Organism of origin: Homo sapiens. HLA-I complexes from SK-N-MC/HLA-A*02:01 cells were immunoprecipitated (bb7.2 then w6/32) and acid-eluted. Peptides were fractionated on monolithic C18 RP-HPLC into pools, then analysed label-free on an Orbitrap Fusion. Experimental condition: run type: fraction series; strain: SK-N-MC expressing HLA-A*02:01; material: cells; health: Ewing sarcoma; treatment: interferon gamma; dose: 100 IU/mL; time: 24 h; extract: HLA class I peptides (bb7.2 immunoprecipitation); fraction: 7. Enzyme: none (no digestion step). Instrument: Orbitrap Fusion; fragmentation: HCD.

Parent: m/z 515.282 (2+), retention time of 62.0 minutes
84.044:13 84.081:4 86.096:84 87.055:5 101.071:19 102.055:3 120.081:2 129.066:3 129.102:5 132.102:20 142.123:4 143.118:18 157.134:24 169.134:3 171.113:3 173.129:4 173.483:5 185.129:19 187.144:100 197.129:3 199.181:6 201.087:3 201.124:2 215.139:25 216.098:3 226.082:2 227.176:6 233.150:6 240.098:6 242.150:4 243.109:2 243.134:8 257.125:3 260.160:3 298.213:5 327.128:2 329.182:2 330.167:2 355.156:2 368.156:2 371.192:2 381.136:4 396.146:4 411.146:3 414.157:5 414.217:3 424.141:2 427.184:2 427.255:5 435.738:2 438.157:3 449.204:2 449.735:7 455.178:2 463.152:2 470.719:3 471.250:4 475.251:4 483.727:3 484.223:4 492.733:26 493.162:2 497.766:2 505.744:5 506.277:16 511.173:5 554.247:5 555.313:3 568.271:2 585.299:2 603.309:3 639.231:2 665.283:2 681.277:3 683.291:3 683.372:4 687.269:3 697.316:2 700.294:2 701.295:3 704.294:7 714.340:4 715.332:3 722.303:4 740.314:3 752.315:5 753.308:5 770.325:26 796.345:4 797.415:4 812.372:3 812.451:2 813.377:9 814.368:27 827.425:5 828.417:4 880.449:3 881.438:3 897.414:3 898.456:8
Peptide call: ALLEQQNTI
P(correct): 99%
Chemical formula: C44H76N12O16; Cleavages seen: 7 of 8; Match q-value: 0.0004; Observed mass: 1028.549 Da
Assignments:
| m/z | ion |
|---|---|
| 132.102 | y_1 |
| 233.150 | y_2 |
| 475.251 | y_4 |
| 603.309 | y_5 |
| 185.129 | b_2 |
| 298.213 | b_3 |
| 427.255 | b_4 |
| 555.313 | b_5 |
| 683.372 | b_6 |
| 797.415 | b_7 |
| 898.456 | b_8 |
| 215.139 | y_2-H2O |
| 329.182 | y_3-H2O |
| 330.167 | y_3-NH3 |
| 585.299 | y_5-H2O |
| 714.340 | y_6-H2O |
| 715.332 | y_6-NH3 |
| 827.425 | y_7-H2O |
| 828.417 | y_7-NH3 |
| 880.449 | b_8-H2O |
| 881.438 | b_8-NH3 |
| 157.134 | a_2 |
| 506.277 | prec-H2O++ |
| 371.192 | int. LEQ |
| 84.044 | immonium E-H2O |
| 86.096 | immonium L/I |
| 87.055 | immonium N |
| 101.071 | immonium Q |
| 102.055 | immonium E |